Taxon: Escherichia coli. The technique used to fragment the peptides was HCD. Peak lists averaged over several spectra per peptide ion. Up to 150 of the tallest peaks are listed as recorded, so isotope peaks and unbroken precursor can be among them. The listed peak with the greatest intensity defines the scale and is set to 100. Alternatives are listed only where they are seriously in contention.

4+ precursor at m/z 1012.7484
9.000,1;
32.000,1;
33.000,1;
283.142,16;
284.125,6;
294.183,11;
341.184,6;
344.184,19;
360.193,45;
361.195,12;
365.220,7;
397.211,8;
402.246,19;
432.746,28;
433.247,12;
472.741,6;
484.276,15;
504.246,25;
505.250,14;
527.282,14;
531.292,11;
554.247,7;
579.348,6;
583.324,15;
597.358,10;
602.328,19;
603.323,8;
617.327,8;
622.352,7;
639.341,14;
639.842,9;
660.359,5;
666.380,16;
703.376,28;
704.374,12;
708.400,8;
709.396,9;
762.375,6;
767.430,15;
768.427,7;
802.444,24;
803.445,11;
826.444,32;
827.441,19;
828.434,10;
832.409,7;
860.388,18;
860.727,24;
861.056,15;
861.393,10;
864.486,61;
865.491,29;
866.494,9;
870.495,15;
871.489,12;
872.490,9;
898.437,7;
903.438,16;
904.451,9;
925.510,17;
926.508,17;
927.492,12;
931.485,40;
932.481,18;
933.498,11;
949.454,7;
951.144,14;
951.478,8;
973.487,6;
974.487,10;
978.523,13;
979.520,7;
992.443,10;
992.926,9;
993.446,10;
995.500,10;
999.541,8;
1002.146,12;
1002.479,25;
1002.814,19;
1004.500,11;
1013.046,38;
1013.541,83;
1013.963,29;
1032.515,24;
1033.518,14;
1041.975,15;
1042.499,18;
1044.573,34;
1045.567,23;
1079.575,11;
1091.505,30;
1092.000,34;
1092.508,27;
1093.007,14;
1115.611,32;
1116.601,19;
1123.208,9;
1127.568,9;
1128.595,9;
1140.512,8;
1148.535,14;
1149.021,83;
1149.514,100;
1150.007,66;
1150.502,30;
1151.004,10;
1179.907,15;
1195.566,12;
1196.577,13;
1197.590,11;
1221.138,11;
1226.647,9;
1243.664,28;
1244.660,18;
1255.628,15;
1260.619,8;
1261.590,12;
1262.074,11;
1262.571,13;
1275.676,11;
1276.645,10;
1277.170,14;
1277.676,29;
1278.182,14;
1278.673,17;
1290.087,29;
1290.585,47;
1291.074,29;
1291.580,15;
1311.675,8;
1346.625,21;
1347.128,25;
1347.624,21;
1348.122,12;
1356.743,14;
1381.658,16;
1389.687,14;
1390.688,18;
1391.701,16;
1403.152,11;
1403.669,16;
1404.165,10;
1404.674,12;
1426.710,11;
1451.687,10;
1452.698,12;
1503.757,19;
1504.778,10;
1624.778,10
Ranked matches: {"N[Deamidated]FDNMREDEGLADRATFVVDPQGIIQAIEVTAEGIGR": 0.55, "NFDN[Deamidated]MREDEGLADRATFVVDPQGIIQAIEVTAEGIGR": 0.35}
Protein match: Alkyl hydroperoxide reductase C (ahpC, P0AE08)
What each peak is (top candidate): PQG internal (283.142) | y4 (402.246) | y5 (531.292) | y6 (602.328) | y6 13C (603.323) | y12^2 (622.352) | y7 (703.376) | y7 13C (704.374) | y8 (802.444) | y8 13C (803.445) | b23^3 (860.388) | b23^3 13C (860.727) | b23^3 13C2 (861.056) | b23^3 13C3 (861.393) | y9 (931.485) | y9 13C (932.481) | y9 13C2 (933.498) | b17^2 (992.443) | b27^3 (1002.146) | b27^3 13C (1002.479) | b27^3 13C2 (1002.814) | b18^2 (1041.975) | y10 (1044.573) | y10 13C (1045.567) | b19^2 (1091.505) | b19^2 13C (1092.000) | b19^2 13C2 (1092.508) | b19^2 13C3 (1093.007) | y11 (1115.611) | y11 13C (1116.601) | b20-NH3^2 (1140.512) | b20^2 (1149.021) | b20^2 13C (1149.514) | b20^2 13C2 (1150.007) | b20^2 13C3 (1150.502) | y12-NH3 (1226.647) | y12 (1243.664) | y12 13C (1244.660) | b22^2 (1261.590) | b22^2 13C (1262.074) | b22^2 13C2 (1262.571) | b23^2 (1290.087) | b23^2 13C (1290.585) | b23^2 13C2 (1291.074) | b23^2 13C3 (1291.580) | y36^3 (1311.675) | b24^2 (1346.625) | b24^2 13C (1347.128) | b24^2 13C2 (1347.624) | b24^2 13C3 (1348.122) | y13 (1356.743) | b25^2 (1403.152) | b25^2 13C (1403.669) | b25^2 13C2 (1404.165) | b25^2 13C3 (1404.674)